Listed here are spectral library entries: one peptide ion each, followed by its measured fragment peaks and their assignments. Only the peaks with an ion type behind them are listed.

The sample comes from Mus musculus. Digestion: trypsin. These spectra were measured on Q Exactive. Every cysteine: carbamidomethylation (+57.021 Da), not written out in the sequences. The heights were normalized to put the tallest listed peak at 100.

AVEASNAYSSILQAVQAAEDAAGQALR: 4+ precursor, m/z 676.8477
186.087/5 "internal NA"|200.103/6 "internal QA"|200.140/43 "internal VQ-CO"
201.088/7 "internal EA"|201.123/5 "internal SI"|227.177/5 "internal IL"
228.134/33 "internal VQ"|242.150/8 "internal LQ"|257.125/5 "internal AGQ"
288.204/8 "y2"|299.173/22 "internal QAV"|300.155/7 "b3"
313.188/9 "internal LQA"|316.114/6 "internal AED"|342.213/7 "y3-NH3"
359.241/22 "y3"|370.209/9 "internal AVQA"|487.297/11 "y4"
544.322/100 "y5"|615.360/61 "y6"|643.307/24 "b7"
686.395/35 "y7"|801.415/38 "y8"|930.460/39 "y9"
1001.506/23 "y10"|1002.504/24 "y10 M+1"|1072.541/23 "y11"
1200.591/17 "y12"
Confidence: near certain, 99%

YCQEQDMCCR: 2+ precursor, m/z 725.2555
101.071/22 "Imm-Q"|133.043/17 "Imm-C(cam)"|136.076/100 "Imm-Y"
158.093/3 "y1-NH3"|175.119/29 "y1"|258.109/3 "internal QE"
289.097/14 "internal CQ"|296.107/15 "a2"|318.124/4 "y2-NH3"
324.101/30 "b2"|335.150/11 "y2"|418.141/9 "internal CQE"
452.158/5 "b3"|495.178/13 "y3"|554.701/5 "y8-H2O^2+"
581.197/3 "b4"|626.219/36 "y4"|741.248/32 "y5"
852.269/4 "y6-NH3"|869.306/26 "y6"|998.351/34 "y7"
1109.381/18 "y8-NH3"|1126.412/24 "y8"
Confidence: near certain, 99%

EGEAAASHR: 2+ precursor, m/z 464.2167
84.045/47 "Imm-E-H2O"|102.055/100 "a1"|110.072/47 "Imm-H"
112.087/12 "Imm-R-NH3"|169.061/23 "b2-H2O"|175.119/75 "y1"
187.072/40 "b2"|298.104/48 "b3-H2O"|369.141/17 "b4-H2O"
399.209/71 "y3"|470.249/95 "y4"|541.282/75 "y5"
612.320/60 "y6"
Confidence: near certain, 99%